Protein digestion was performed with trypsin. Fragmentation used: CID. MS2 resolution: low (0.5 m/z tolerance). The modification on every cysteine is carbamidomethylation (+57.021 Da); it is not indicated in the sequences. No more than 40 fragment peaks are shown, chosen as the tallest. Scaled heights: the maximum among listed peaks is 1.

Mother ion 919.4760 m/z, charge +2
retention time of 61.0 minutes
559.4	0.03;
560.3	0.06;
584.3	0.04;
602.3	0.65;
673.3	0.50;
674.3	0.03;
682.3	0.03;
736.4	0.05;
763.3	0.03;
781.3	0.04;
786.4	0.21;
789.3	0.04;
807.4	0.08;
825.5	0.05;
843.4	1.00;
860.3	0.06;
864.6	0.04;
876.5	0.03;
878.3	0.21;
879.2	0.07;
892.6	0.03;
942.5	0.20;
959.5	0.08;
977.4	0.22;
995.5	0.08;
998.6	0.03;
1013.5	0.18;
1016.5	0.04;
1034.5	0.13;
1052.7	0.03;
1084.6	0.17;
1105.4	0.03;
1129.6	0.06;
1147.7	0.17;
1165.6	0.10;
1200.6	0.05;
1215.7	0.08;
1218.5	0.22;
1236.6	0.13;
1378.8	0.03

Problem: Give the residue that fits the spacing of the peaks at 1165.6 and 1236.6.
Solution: With a residue mass of 71.0, alanine (A) matches the gap of 71.0.

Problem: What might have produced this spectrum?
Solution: TIGSTYMAAVGLAPTAGTR
Certainty: 99%

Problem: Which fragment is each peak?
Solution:
584.3,y6-H2O
602.3,y6
673.3,y7
674.3,y7 iso1
736.4,b7-H2O
786.4,y8
807.4,b8-H2O
843.4,y9
878.3,b9-H2O
879.2,b9-H2O iso1
942.5,y10
977.4,b10-H2O
995.5,b10 or y11-H2O
1013.5,y11
1034.5,b11-H2O
1084.6,y12
1147.7,b12-H2O
1165.6,b12
1215.7,y13
1218.5,b13-H2O
1236.6,b13

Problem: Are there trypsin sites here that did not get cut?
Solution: None were missed.

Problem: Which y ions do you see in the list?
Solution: y6, y7, y8, y9, y10, y11, y12 and y13.

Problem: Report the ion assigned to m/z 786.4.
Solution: m/z 786.4 is due to y8, that is, the last 8 residues (LAPTAGTR), charge 1+.